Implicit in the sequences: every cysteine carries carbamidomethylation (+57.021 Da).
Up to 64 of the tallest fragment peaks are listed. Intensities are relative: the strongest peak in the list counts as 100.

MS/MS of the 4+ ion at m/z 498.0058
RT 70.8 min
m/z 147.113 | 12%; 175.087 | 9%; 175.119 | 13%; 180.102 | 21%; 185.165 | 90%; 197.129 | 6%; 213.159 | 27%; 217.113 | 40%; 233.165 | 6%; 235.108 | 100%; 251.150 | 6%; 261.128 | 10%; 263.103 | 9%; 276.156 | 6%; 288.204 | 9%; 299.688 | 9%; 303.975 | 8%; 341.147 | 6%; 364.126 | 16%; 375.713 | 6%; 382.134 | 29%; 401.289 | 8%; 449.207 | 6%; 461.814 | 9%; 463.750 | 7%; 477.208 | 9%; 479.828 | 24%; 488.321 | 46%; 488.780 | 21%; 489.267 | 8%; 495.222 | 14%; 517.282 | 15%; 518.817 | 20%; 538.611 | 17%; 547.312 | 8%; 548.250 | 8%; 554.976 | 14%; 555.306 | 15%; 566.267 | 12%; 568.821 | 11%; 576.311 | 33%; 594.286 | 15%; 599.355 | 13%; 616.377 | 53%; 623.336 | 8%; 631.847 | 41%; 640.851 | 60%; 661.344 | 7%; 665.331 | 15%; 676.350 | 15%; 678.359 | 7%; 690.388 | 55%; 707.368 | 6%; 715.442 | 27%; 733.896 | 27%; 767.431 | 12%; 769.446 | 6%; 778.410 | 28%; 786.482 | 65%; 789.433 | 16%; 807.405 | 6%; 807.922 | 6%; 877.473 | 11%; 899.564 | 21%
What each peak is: 235.108 = a2, 690.388 = y12 2+, 576.311 = y15 3+, 733.896 = y13 2+, 538.611 = y14 3+, 789.433 = y7, 676.350 = y6, 147.113 = y1, 568.821 = y10 2+, 263.103 = b2, 547.312 = y5, 463.750 = y8 2+, 807.405 = y14 2+, 276.156 = y2
Best match: DFLM(ox)SDKPLHLEASLEK
Confidence: high, 99%
Chemical formula: C88H141N21O29S
Calculated monoisotopic mass: 1987.9925 Da
Precursor error: +0.8 ppm
Intensity explained: 25%
Cleavages seen: 11 of 16
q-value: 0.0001

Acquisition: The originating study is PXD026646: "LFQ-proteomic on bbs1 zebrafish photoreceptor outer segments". Source organism: Danio rerio. Outer segments isolated from dissected retinae, sucrose gradient enrichment, iST kit digestion (trypsin), iRT spike-in; nanoLC C18 (M-Class) on Q Exactive HF-X, DDA top20 HCD, label-free quantification. Conditions of this sample: material: photoreceptor outer segments (retina); genotype: bbs1 knockout; time: adult, 5 months; extract: sucrose gradient enriched outer segments. The peptides result from digestion with trypsin. Fragmented by HCD.